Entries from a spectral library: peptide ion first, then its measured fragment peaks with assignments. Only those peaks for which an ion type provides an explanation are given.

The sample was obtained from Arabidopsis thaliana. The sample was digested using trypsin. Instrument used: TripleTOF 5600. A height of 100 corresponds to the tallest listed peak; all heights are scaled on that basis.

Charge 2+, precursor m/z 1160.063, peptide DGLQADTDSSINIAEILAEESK
234.143=12.38% [y2]
286.137=16.19% [b3]
315.133=14.83% [int. QAD]
363.190=16.20% [y3]
414.196=24.27% [b4]
416.172=8.09% [int. QADT]
485.245=31.01% [b5]
492.217=8.09% [y4]
563.261=51.46% [y5]
600.255=22.92% [b6]
676.348=51.03% [y6]
701.309=18.87% [b7]
789.437=22.92% [y7]
816.331=20.47% [b8]
903.368=16.19% [b9]
918.476=39.11% [y8]
989.505=98.44% [y9]
990.400=18.87% [b10]
1008.502=18.87% [y19-H2O 2+]
1085.470=47.19% [b11-H2O]
1102.575=19.09% [y10]
1103.485=28.32% [b11]
1200.524=12.13% [b12-NH3]
1216.645=100.00% [y11]
1329.738=33.96% [y12]
1330.612=42.04% [b13]
1401.663=9.27% [b14]
1416.795=26.98% [y13]
1503.789=71.73% [y14]
1618.825=47.22% [y15]
1643.777=43.38% [b16]
1719.851=65.67% [y16]
1756.864=10.55% [b17]
1827.888=17.53% [b18]
1834.912=62.16% [y17]
1905.930=71.68% [y18]
2033.988=20.23% [y19]
How sure: 0.99